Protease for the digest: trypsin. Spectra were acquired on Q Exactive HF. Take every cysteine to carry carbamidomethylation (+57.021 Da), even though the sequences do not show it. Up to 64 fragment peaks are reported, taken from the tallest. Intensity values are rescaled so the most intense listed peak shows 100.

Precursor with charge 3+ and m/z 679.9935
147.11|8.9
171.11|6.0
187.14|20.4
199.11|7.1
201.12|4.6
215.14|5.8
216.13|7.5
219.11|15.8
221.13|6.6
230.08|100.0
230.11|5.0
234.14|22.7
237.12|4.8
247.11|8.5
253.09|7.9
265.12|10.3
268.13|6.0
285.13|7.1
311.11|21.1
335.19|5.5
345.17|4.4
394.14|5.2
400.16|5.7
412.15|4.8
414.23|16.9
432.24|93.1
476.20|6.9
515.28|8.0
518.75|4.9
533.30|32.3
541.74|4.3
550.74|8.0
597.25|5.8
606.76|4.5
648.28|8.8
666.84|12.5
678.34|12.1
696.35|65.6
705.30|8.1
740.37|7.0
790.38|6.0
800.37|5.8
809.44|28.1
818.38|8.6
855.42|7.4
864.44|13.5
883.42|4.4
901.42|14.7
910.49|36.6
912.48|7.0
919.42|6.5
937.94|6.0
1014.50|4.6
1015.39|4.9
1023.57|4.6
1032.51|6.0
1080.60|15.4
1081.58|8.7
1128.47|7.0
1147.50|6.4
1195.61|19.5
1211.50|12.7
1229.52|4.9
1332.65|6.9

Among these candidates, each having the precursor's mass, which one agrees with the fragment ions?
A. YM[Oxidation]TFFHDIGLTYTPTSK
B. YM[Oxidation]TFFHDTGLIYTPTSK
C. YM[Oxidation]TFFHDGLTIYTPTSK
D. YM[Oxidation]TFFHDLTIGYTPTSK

Result: C, YM[Oxidation]TFFHDGLTIYTPTSK. The matched b and y ions number 17 for A, 17 for B, 21 for C and 15 for D.

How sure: high
What each peak is: 147.11 y1, 171.11 int(GL), 187.14 int(LT-CO), 199.11 int(TP), 215.14 int(LT), 216.13 y2-H2O, 234.14 y2, 237.12 int(YT-CO), 247.11 b2-CH4SO, 253.09 int(HD), 265.12 int(YT), 285.13 int(FH), 311.11 b2, 335.19 y3, 394.14 b3-H2O, 400.16 int(FHD), 412.15 b3, 414.23 y4-H2O, 432.24 y4, 515.28 y5-H2O, 533.30 y5, 666.84 y12++, 678.34 y6-H2O, 696.35 y6, 740.37 y13++, 809.44 y7, 855.42 y15-H2O++, 864.44 y15++, 910.49 y8, 937.94 y16++, 1015.39 b8, 1023.57 y9, 1080.60 y10, 1128.47 b9, 1195.61 y11, 1211.50 b10-H2O, 1229.52 b10, 1332.65 y12